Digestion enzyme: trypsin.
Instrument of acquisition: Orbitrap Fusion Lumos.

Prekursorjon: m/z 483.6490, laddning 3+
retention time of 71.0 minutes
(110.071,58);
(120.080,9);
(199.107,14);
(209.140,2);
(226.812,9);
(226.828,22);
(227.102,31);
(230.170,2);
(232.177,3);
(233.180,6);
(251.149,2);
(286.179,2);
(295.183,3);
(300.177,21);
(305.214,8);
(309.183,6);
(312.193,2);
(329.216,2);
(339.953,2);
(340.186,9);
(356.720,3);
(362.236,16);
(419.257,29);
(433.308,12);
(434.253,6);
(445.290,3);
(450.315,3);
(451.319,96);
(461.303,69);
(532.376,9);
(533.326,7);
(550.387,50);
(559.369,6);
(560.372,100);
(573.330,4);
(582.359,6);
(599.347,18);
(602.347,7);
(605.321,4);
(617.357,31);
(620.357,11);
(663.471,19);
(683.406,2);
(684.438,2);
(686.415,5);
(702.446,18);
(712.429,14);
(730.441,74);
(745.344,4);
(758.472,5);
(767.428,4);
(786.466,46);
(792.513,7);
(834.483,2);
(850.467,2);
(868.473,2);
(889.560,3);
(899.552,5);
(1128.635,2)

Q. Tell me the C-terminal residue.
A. Lysine, i.e. K.

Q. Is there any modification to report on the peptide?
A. Yes. On the peptide: a TMTpro tag on the N-terminus, deamidation on Q5 and a TMTpro tag on K8.

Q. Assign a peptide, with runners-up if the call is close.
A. [+304.2071]-GVVPQ[+0.9840]LVK[+304.2071], 0.99

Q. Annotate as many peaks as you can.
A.
199.107	internal PQ[+0.9840]-CO
227.102	internal PQ[+0.9840]
305.214	whole tag
340.186	internal PQ[+0.9840]L
362.236	b1
433.308	a2
445.290	y5++
451.319	y1
461.303	b2
532.376	a3
550.387	y2
560.372	b3
663.471	y3
758.472	a5
786.466	b5
792.513	y4
889.560	y5
899.552	b6

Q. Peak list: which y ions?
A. y1, y2, y3, y4 and y5.

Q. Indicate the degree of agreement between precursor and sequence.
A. Theory gives m/z 483.6493; the error is then -0.5 ppm.

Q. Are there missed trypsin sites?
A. None were missed.